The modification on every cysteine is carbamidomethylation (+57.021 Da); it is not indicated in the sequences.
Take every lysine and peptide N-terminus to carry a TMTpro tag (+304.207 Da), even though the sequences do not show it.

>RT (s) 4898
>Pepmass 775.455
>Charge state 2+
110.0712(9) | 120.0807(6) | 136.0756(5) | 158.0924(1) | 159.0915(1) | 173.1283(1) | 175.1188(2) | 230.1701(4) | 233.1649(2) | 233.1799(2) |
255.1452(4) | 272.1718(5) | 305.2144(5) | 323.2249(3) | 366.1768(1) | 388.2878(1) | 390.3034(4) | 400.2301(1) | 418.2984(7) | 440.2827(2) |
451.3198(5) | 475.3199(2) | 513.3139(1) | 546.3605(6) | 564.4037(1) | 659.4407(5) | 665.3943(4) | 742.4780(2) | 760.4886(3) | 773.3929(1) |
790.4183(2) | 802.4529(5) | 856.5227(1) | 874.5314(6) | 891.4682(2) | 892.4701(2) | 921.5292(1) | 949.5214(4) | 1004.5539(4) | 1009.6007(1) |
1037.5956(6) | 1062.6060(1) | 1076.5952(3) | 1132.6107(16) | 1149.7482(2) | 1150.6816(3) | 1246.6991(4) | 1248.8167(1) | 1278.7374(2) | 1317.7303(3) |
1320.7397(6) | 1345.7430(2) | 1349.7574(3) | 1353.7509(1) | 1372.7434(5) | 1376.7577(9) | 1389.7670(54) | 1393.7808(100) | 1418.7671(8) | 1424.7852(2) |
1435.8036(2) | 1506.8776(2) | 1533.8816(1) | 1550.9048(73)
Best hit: LGALTNYLQPR
Confidence: high
Calculated monoisotopic mass: 1548.8949 Da
Bond coverage: 10 of 10
Residues whose order the peaks leave open: none
Assignments: 136.0756 = imm(Y); 158.0924 = y1-NH3+; 175.1188 = y1+; 255.1452 = y2-NH3+; 272.1718 = y2+; 305.2144 = intact tag; 390.3034 = a1+; 400.2301 = y3+; 418.2984 = b1+; 475.3199 = b2+; 513.3139 = y4+; 546.3605 = b3+; 659.4407 = b4+; 742.4780 = b5-H2O+; 760.4886 = b5+; 773.3929 = y6-NH3+; 790.4183 = y6+; 856.5227 = b6-H2O+; 874.5314 = b6+; 891.4682 = y7+; 1004.5539 = y8+; 1009.6007 = a7+; 1037.5956 = b7+; 1132.6107 = y10+; 1150.6816 = b8+; 1278.7374 = b9+

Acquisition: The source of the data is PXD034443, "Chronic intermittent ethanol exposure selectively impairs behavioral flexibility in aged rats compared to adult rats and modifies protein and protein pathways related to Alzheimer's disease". Species of origin: Rattus norvegicus. Sample conditions: material: hippocampus; time: young adult (8 weeks old at start); tmt mix: ethanol gavage and water gavage rats; fraction: 21. Digestion was done with trypsin. The data come from Q Exactive HF.